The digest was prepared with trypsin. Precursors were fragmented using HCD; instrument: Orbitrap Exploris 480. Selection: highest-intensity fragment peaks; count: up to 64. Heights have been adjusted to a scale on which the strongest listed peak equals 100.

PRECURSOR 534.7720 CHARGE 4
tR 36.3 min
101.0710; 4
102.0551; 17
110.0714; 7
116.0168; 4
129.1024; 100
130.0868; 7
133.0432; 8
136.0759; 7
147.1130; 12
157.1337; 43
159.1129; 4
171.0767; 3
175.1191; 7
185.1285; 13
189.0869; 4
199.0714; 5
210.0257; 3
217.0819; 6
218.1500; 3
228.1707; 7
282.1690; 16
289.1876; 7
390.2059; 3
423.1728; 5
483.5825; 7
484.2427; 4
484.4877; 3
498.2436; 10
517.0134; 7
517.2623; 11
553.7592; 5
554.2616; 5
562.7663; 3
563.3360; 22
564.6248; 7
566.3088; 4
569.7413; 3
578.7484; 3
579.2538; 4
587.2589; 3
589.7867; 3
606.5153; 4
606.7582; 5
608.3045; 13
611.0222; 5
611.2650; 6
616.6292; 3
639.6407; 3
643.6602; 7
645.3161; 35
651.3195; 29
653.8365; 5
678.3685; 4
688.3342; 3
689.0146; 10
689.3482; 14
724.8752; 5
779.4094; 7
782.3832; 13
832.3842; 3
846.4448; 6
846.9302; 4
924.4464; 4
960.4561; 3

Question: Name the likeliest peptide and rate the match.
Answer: ALEMKDAAKDRTAETTDAAK (confidence 99%)

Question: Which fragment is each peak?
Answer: 147.11 (y_1), 218.15 (y_2), 289.19 (y_3), 589.79 (y_11 2+), 653.84 (y_12 2+), 689.35 (y_13 2+), 724.88 (y_14 2+), 483.58 (y_14 3+), 782.38 (y_15 2+), 564.62 (y_16 3+), 608.30 (y_17 3+), 651.32 (y_18 3+), 689.01 (y_19 3+), 517.01 (y_19 4+), 185.13 (b_2), 688.33 (b_6), 924.45 (b_17 2+), 616.63 (b_17 3+), 129.10 (y_1-H2O), 130.09 (y_1-NH3), 645.32 (y_12-NH3 2+), 157.13 (a_2), 189.09 (int TD-CO), 199.07 (int TD-H2O), 217.08 (int TD), 102.06 (imm. E), 517.26 (y_19 4+ M+1)